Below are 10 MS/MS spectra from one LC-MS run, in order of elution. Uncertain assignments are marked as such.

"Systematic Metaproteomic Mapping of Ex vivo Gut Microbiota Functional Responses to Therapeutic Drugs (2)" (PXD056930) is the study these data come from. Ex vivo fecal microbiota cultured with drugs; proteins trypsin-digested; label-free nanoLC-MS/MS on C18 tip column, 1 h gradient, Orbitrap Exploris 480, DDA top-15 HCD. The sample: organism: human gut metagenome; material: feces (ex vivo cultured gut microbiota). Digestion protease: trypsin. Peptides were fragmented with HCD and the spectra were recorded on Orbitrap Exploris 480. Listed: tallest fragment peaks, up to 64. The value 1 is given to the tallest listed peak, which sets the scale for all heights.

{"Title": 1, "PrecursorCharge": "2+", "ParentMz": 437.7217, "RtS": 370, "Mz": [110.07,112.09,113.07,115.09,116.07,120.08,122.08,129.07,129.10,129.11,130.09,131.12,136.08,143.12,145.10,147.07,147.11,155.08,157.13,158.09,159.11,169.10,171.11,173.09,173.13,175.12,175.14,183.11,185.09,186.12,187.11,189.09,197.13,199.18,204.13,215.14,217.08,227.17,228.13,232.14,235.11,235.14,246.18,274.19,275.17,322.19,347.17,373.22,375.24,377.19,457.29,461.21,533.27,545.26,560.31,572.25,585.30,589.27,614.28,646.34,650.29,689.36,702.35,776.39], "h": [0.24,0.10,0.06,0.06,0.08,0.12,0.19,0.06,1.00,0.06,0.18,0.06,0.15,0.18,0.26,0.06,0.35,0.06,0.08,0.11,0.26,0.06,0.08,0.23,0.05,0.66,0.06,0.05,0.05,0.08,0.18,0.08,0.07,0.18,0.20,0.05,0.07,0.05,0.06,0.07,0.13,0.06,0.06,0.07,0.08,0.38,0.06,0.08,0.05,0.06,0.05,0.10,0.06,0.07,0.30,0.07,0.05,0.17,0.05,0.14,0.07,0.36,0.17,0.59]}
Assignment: TALQNGDR
Assignment confidence: fairly high, 95%
Error: -1.8 ppm
Interpreted peaks: y1 (175.12) | a2 (145.10) | b2 (173.09) | y6 (702.35) | y5 (589.27) | y1-NH3 (158.09) | y4 (461.21) | R-NH3 immonium (112.09) | y5-NH3 (572.25) | b2-H2O (155.08) | y3 (347.17) | R immonium (129.11) | b6 (585.30)

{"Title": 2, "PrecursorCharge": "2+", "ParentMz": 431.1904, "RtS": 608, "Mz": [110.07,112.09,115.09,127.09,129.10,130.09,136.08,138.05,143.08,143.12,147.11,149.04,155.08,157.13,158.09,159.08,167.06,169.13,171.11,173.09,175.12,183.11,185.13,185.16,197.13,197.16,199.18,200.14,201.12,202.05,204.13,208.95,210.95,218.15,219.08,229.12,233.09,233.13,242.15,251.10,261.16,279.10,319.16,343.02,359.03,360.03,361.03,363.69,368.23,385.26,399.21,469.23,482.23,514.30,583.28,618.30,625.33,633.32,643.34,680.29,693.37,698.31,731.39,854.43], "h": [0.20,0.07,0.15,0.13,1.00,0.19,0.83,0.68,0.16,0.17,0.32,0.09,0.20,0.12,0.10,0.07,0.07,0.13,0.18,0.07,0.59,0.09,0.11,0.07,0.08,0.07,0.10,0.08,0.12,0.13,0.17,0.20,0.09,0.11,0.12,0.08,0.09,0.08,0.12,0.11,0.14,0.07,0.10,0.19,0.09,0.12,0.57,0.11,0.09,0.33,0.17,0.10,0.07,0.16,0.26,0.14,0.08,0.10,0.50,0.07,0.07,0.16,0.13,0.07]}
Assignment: YDTYSGR
Assignment confidence: low, 60%
Not ruled out: something unlisted [low, 40%]
Interpreted peaks: Y immonium (136.08) | y1 (175.12) | y5 (583.28) | y6 (698.31) | a2 (251.10) | y1-NH3 (158.09) | y4 (482.23) | b2 (279.10) | y6-H2O (680.29) | R-NH3 immonium (112.09)

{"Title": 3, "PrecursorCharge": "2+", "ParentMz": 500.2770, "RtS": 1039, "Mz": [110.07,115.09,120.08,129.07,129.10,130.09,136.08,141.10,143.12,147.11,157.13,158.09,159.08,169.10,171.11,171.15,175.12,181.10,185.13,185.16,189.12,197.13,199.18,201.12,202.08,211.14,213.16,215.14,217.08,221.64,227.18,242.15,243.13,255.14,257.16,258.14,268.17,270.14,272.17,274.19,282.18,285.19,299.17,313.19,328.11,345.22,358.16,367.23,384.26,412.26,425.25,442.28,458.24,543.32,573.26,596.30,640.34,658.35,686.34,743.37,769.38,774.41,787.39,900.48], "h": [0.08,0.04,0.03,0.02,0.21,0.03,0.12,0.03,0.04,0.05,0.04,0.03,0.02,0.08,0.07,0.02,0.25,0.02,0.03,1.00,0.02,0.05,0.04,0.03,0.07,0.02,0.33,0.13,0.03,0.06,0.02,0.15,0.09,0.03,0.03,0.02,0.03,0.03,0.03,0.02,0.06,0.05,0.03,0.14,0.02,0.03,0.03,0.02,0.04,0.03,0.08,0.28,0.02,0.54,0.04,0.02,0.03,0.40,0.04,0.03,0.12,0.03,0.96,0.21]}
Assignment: VLEDTPAVR
Assignment confidence: high, 99%
Error: -0.2 ppm
Interpreted peaks: a2 (185.16) | y7 (787.39) | y5 (543.32) | y6 (658.35) | b2 (213.16) | y4 (442.28) | y1 (175.12) | y8 (900.48) | int LE-CO (215.14) | y7-H2O (769.38) | int LE (243.13) | y4-NH3 (425.25) | int PA (169.10) | int AV (171.11) | y4(2+) (221.64) | int AV-CO (143.12) | y1-NH3 (158.09) | int PAV (268.17) | y2-NH3 (257.16) | y6-H2O (640.34) | int LED (358.16) | int PA-CO (141.10) | int TPA (270.14) | y3 (345.22) | int DT (217.08) | y2 (274.19)

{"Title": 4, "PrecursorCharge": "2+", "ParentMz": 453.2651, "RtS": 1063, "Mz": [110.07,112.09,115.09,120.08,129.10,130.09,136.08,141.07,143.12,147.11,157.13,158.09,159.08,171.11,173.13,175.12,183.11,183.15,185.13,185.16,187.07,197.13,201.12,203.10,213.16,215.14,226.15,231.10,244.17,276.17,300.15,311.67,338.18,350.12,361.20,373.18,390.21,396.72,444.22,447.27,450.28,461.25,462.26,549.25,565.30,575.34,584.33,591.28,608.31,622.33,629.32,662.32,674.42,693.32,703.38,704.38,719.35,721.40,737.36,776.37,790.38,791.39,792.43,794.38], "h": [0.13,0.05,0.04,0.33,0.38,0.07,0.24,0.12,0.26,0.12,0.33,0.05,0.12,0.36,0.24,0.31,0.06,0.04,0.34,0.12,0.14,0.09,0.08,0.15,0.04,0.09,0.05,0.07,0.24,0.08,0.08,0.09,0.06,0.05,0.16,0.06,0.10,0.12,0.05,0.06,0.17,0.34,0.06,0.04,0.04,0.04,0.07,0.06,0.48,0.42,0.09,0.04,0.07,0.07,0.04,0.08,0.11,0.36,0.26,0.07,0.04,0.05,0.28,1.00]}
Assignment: IAVGDKFR
Assignment confidence: fairly high, 95%
Error: +2.9 ppm
Interpreted peaks: y5 (622.33) | y6 (721.40) | b2 (185.13) | F immonium (120.08) | a2 (157.13) | y1 (175.12) | y7 (792.43) | y3 (450.28) | y6(2+) (361.20) | y7(2+) (396.72) | y5(2+) (311.67) | y6-NH3 (704.38) | R-NH3 immonium (112.09) | y1-NH3 (158.09) | y4 (565.30)

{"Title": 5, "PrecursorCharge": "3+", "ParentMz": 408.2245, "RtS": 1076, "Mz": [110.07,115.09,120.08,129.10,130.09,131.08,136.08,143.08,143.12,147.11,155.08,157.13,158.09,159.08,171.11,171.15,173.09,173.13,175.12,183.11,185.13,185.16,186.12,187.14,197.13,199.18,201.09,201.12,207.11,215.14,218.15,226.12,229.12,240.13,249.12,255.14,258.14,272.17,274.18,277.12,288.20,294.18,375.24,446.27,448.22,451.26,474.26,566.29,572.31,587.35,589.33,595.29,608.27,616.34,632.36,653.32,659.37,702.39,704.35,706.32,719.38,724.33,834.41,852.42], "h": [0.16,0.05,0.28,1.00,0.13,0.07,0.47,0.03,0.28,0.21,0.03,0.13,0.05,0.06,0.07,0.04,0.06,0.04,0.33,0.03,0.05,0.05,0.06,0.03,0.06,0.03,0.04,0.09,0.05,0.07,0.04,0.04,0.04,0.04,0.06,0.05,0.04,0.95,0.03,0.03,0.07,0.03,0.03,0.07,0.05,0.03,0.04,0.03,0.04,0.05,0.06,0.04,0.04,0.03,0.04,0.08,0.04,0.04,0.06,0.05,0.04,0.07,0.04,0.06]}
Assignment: not identified

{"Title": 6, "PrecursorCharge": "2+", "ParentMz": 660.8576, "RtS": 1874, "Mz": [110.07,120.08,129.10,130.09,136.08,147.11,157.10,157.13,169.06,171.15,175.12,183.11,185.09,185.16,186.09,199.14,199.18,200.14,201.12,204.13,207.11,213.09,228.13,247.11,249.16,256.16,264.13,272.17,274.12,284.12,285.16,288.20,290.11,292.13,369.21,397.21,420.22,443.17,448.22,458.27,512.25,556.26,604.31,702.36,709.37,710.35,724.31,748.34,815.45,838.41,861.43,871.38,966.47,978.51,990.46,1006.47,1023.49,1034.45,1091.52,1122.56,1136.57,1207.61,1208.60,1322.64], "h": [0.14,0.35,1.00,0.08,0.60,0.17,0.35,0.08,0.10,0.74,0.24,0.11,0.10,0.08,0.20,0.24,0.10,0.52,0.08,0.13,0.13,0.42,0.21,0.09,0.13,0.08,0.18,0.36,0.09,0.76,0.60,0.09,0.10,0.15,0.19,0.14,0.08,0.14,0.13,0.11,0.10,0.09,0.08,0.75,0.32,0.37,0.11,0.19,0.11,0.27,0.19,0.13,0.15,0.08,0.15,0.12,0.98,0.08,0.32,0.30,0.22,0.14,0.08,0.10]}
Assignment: VVGSYIPTDELK
Assignment confidence: fairly high, 90%
Error: +2.5 ppm
Interpreted peaks: y1-H2O (129.10) | y6 (702.36) | a2 (171.15) | Y immonium (136.08) | y10 (1122.56) | b2 (199.14) | y1 (147.11) | int PTDE (443.17) | y7 (815.45) | int PTDEL (556.26) | y1-NH3 (130.09) | y8 (978.51) | b3 (256.16)

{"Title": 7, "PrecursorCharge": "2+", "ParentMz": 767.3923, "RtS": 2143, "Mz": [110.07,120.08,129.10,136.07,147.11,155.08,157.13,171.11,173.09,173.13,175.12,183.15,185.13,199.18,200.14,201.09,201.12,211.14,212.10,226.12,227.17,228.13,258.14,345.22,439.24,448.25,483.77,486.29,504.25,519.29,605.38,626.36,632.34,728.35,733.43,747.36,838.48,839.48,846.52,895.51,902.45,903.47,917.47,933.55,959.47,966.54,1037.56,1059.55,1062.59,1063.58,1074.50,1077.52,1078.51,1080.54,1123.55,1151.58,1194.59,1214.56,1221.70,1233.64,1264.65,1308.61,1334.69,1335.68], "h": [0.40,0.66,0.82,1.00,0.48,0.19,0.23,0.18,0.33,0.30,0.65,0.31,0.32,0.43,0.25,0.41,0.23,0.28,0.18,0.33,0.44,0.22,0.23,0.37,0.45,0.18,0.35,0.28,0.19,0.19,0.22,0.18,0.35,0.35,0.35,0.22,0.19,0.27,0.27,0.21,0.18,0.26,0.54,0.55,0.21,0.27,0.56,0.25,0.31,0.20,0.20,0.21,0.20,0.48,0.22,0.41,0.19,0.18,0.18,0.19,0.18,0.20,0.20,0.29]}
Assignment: none found

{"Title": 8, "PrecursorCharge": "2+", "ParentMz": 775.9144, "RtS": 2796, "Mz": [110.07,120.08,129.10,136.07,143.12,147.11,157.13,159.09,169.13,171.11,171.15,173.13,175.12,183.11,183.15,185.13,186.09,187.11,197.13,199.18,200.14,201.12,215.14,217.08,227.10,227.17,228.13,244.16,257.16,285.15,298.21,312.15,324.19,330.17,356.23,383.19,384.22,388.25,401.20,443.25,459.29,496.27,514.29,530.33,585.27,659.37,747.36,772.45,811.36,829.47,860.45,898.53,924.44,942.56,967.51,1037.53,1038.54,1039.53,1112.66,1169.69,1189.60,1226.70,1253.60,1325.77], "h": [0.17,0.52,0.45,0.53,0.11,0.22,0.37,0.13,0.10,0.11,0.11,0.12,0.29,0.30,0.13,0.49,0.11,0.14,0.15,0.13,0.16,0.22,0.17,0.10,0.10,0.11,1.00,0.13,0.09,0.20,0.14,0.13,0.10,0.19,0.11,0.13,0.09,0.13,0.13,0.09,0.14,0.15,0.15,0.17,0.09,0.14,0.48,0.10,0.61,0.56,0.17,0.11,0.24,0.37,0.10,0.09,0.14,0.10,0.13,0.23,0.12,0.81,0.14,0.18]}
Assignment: ALLSEILPEGM(+15.99)SFK
Assignment confidence: fairly high, 85%
Not ruled out: something unlisted [very low, 15%]
Error: +5.2 ppm
Interpreted peaks: y7 (811.36) | F immonium (120.08) | b2 (185.13) | y7-CH4SO (747.36) | y1-H2O (129.10) | a2 (157.13) | y8 (924.44) | y1 (147.11) | int LSE (330.17) | y8-CH4SO (860.45) | b5-H2O (496.27) | y11 (1253.60) | b3 (298.21) | int LSE-H2O (312.15) | y11-CH4SO (1189.60) | y5 (585.27) | y9 (1037.53) | int LLSE (443.25)

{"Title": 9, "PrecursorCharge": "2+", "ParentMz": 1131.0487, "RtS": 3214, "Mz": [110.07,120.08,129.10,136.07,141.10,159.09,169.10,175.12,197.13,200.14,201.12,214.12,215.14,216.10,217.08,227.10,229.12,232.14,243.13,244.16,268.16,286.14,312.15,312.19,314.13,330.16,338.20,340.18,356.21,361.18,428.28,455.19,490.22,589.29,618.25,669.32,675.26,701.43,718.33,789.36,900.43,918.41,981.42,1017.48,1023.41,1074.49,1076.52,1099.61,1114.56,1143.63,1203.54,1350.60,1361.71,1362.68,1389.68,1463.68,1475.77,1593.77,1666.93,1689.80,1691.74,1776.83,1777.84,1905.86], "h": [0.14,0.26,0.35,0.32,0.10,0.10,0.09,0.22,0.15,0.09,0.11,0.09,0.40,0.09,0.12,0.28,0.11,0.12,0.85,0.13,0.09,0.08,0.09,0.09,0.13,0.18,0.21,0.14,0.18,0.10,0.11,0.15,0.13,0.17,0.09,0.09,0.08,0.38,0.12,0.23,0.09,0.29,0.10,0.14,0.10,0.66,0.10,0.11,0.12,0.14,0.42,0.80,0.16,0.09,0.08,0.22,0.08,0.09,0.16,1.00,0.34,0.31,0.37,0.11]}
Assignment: unidentified

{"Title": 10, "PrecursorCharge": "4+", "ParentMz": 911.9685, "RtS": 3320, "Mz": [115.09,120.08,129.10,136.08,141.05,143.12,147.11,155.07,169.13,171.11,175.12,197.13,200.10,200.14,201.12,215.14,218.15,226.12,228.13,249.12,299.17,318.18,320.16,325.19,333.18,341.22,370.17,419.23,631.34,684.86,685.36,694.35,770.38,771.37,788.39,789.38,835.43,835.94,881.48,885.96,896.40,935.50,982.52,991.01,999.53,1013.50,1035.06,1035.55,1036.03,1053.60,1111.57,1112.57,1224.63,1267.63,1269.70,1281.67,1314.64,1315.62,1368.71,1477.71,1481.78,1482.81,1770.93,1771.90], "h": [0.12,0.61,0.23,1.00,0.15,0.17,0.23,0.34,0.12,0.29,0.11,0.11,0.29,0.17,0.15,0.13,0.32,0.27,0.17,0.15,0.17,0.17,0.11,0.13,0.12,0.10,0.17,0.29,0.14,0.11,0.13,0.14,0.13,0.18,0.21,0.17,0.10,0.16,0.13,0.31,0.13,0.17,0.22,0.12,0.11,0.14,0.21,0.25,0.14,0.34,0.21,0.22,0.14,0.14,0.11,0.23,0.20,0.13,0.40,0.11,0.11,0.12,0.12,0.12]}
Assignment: unassigned